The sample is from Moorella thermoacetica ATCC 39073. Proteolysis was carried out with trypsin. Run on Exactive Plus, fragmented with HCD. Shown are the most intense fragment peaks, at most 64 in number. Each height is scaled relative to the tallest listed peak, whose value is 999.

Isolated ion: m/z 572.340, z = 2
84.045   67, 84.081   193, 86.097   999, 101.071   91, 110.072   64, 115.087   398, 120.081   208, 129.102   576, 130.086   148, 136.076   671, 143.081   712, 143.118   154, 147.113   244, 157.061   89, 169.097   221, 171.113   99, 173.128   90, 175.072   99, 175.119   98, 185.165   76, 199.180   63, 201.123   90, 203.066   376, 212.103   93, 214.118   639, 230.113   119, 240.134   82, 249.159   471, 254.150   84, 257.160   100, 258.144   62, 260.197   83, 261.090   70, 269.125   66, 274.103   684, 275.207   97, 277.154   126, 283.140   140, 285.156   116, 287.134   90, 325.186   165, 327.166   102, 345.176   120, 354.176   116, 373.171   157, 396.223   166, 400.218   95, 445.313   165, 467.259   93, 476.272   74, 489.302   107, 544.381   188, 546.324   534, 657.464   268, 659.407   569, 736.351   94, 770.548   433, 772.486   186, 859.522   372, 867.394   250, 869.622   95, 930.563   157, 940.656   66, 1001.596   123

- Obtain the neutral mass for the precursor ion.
  (m/z − 1.00728) × 2 = 1142.665 Da.

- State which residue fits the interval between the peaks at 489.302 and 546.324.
  The spacing of 57.022 matches glycine (G), whose residue mass is 57.021.

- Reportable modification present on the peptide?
  The answer is no.

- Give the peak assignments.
  84.045 = Q-NH3 immonium, 84.081 = K-NH3 immonium, 86.097 = L/I immonium, 101.071 = Q immonium, 115.087 = a2, 129.102 = y1-H2O, 130.086 = y1-NH3, 143.081 = b2, 143.118 = internal LG-CO, 147.113 = y1, 171.113 = internal LG, 173.128 = internal SI-CO, 201.123 = internal SI, 212.103 = internal TQ-H2O, 214.118 = b3, 230.113 = internal TQ, 257.160 = a4, 260.197 = y2, 269.125 = internal GTQ-H2O, 285.156 = b4, 287.134 = internal GTQ, 354.176 = b5-H2O, 400.218 = internal LGTQ, 467.259 = b6-H2O, 489.302 = y4, 546.324 = y5, 659.407 = y6, 772.486 = y7, 859.522 = y8, 930.563 = y9, 1001.596 = y10

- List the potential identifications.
  - AAAASILGTQIK | firm

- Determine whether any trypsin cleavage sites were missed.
  None were missed.

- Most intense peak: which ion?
  Identity of m/z 86.097: L/I immonium - the immonium ion of leucine or isoleucine.

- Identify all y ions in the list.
  y1, y2, y4, y5, y6, y7, y8, y9 and y10.

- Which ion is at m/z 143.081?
  It is b2 at m/z 143.081: the first 2 residues (AA), charge 1+.